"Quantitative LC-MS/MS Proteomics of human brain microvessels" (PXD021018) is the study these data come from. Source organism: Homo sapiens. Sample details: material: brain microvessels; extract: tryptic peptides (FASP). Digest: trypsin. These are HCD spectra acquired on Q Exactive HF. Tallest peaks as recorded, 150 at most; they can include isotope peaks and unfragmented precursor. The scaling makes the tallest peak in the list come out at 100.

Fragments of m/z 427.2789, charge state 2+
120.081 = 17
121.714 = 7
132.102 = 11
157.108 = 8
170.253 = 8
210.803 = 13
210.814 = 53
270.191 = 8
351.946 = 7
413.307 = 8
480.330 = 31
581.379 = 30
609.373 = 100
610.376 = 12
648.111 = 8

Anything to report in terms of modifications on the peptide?
Negative.

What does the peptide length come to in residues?
7 residues.

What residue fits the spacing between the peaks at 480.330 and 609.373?
A gap of 129.043 fits glutamate (E), residue mass 129.043.

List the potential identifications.
RLPLEIL
Confidence in the match: very likely, 95%
Alternatives: none found

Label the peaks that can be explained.
132.102 = y1, 270.191 = b2, 480.330 = b4, 581.379 = a5, 609.373 = b5, 610.376 = b5+i

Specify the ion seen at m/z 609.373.
The ion observed at m/z 609.373 is b5. It represents the first 5 residues (RLPLE), charge 1+.

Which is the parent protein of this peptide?
1-phosphatidylinositol 4,5-bisphosphate phosphodiesterase beta-1 (PLCB1, Q9NQ66), residues 1156 to 1162; the same sequence is also encoded elsewhere (other genes: 1).

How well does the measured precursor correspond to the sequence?
The calculated m/z equals 427.2789; accordingly, the error equals 0.0 ppm.

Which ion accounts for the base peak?
The peak at m/z 609.373 belongs to b5, i.e. the first 5 residues (RLPLE), charge 1+.